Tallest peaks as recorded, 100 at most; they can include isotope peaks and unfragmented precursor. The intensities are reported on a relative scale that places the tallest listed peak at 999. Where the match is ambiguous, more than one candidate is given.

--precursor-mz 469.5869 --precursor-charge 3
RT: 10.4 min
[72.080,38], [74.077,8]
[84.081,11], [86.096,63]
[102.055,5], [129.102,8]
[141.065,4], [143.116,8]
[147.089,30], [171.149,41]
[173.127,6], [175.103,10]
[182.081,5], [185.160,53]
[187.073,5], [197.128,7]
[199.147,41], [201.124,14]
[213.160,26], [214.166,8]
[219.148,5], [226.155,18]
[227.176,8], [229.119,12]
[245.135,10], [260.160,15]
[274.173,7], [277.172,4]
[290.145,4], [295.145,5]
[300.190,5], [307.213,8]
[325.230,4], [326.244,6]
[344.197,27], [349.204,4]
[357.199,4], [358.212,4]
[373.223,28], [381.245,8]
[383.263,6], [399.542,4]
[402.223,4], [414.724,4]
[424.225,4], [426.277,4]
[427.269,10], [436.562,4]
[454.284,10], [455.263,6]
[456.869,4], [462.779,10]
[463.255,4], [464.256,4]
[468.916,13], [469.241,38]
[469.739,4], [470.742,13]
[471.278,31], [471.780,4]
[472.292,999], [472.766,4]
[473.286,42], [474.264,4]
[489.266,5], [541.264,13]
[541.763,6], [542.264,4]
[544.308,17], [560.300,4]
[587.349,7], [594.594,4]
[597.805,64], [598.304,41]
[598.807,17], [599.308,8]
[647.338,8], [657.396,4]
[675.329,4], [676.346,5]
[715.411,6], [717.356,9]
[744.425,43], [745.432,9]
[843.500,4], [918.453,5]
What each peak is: 489.266 = y5 | 245.135 = y5++ | 560.300 = y6 | 675.329 = y7 | 402.223 = y8++ | 918.453 = y9 | 541.264 = y10++ | 597.805 = y11++ | 647.338 = y12++ | 213.160 = b2 | 326.244 = b3 | 424.225 = b7++ | 129.102 = y1-H2O | 715.411 = b6-NH3 | 358.212 = b6-NH3++ | 72.080 = immonium V | 84.081 = immonium K-NH3 | 86.096 = immonium L/I | 214.166 = b2 M+1 | 541.763 = y10++ M+1 | 542.264 = y10++ M+2 | 598.304 = y11++ M+1 | 598.807 = y11++ M+2 | 599.308 = y11++ M+3
Interpretation: LVIYDKDAPGSTK, 60%

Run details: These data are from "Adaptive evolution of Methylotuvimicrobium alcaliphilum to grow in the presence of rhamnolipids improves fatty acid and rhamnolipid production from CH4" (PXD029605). The origin of the sample is Methylotuvimicrobium alcaliphilum 20Z. Batch cultures in 10 ml Pi medium (3% NaCl) under methane:air at 30°C; cells harvested at 24 and 48 h, stored at −80°C; whole-proteome digestion and LC-MS/MS per published protocol; label-free NSAF quantification. Recorded for this sample: material: cells; medium: Pi medium with methane. Proteins were digested with trypsin. Spectra were acquired on 6550 iFunnel Q-TOF LC/MS.